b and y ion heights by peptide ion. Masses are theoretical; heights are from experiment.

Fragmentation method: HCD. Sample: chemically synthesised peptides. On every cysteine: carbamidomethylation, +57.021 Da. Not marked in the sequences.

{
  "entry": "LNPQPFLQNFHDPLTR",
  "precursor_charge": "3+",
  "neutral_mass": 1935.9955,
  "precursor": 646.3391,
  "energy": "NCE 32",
  "masses": [175.12,228.13,486.30,500.25,564.28,601.33,620.83,694.36,738.39,742.89,855.44,885.46,1127.56,1240.64,1484.76],
  "heights": [4,12,41,4,3,6,8,7,9,100,8,5,6,5,6],
  "label": ["y1","b2","y4","y8^2","y9^2","y5","y10^2","y11^2","y6","y12^2","y14^2","y7","y9","y10","y12"]
}

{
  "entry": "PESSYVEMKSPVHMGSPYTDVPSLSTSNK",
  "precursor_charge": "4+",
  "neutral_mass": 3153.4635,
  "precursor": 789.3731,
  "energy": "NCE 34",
  "masses": [147.11,225.12,227.10,261.16,314.13,348.19,401.17,417.22,449.24,466.76,491.23,534.91,536.27,553.92,564.23,569.76,582.93,649.35,663.30,736.38,741.66,792.34,801.87,830.38,831.40,833.44,873.89,923.38,932.50,1003.95,1047.53,1051.48,1052.50,1054.48,1111.99,1138.51,1148.58,1334.63,1471.69,1659.75],
  "heights": [6,1,23,6,14,9,6,47,11,1,1,1,22,1,13,1,5,15,10,28,7,9,3,4,1,100,8,5,4,4,5,4,3,2,15,3,4,2,2,2],
  "label": ["y1","y4^2","b2","y2","b3","y3","b4","y8^2","y4","y9^2","b13^3","b14^3","y5","b15^3","b5","b10^2","b16^3","y6","b6","y7","b20^3","b7","b14^2","b15^2","y23^3","y8","b16^2","b8","y9","b18^2","y10","b9","y20^2","b19^2","b20^2","b10","y11","b12","b13","b15"]
}

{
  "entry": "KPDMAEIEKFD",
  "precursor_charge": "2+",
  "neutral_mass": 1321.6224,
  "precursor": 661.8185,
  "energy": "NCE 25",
  "masses": [226.15,281.11,341.18,409.21,472.22,521.77,538.25,543.26,595.30,597.77,651.33,672.30,780.38,785.39,851.41,914.43,982.46,1042.52,1097.48,1194.53],
  "heights": [21,42,14,21,5,18,9,8,100,18,8,17,4,27,6,66,10,31,15,18],
  "label": ["b2","y2","b3","y3","b4","b9^2","y4","b5","b10^2","y10^2","y5","b6","y6","b7","y7","b8","y8","b9","y9","y10"]
}

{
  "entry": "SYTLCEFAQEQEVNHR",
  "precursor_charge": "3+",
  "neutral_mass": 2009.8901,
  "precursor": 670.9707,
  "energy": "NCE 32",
  "masses": [175.12,251.10,263.15,312.18,352.15,426.22,456.22,465.23,520.25,525.29,555.77,629.30,654.33,693.82,773.84,782.39,830.38,880.90,911.43,1039.49,1110.53,1257.60,1386.64,1546.67],
  "heights": [25,62,2,20,36,45,5,2,6,37,26,32,46,34,100,62,35,47,65,55,56,33,12,5],
  "label": ["y1","b2","y4^2","y2","b3","y3","y7^2","b4","y8^2","y4","y9^2","y10^2","y5","y11^2","y12^2","y6","y13^2","y14^2","y7","y8","y9","y10","y11","y12"]
}

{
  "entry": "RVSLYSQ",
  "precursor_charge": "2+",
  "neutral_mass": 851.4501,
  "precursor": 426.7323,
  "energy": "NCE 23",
  "masses": [147.08,228.65,234.11,256.18,310.18,343.21,353.70,397.17,456.29,510.26,597.29,619.36,706.39],
  "heights": [65,1,67,2,1,5,6,3,50,1,1,100,53],
  "label": ["y1","b4^2","y2","b2","b5^2","b3","b6^2","y3","b4","y4","y5","b5","b6"]
}

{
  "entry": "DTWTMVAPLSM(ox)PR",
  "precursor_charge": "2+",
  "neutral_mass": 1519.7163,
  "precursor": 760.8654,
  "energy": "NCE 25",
  "masses": [175.12,217.08,272.17,403.16,504.21,506.24,559.79,635.25,652.83,716.38,734.32,787.41,805.35,886.48,1017.52,1118.57],
  "heights": [9,4,13,6,31,4,3,11,8,100,23,97,14,64,29,23],
  "label": ["y1","b2","y2","b3","b4","y4","y10^2","b5","y11^2","y6","b6","y7","b7","y8","y9","y10"]
}